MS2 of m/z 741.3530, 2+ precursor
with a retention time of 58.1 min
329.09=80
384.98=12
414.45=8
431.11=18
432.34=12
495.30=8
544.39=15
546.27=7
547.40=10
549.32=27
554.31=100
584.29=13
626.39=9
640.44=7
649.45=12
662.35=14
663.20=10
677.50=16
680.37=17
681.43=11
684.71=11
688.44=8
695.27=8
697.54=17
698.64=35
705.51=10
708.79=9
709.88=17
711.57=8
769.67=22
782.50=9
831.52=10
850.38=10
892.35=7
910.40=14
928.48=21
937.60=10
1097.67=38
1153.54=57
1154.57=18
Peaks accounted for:
ion	m/z
y3	329.09
y6	554.31
y8	769.67
y12	1097.67
y12²⁺	549.32
y14²⁺	649.45
b7	626.39
b10	928.48
b13	1153.54
y14-H2O²⁺	640.44
b8-H2O	695.27
b9-H2O	782.50
b10-H2O	910.40
b4 or y8²⁺	384.98
b13 isotope	1154.57
Plausible peptides:
1. (+42.01)-AAAEPSGSSQPGAPGR (confidence 0.90)
Mods: acetylation on the N-terminus
Explained intensity: 58%
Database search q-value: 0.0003
Stretches of unproven order: A1-A2, A3-E4, P5-G7, S9-Q10, P11-A13, P14-R16

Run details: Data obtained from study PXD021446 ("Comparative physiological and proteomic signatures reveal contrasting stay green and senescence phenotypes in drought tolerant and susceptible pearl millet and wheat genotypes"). Species in the dataset: Triticum aestivum and [Pennisetum] glaucum subsp. monodii. Experimental condition: extract: total protein, SDS-PAGE pre-fractionated, in-gel tryptic digest. The proteins underwent trypsin digestion. MS/MS on LTQ Orbitrap Elite, fragmentation by CID. Fragment tolerance: 0.5 m/z.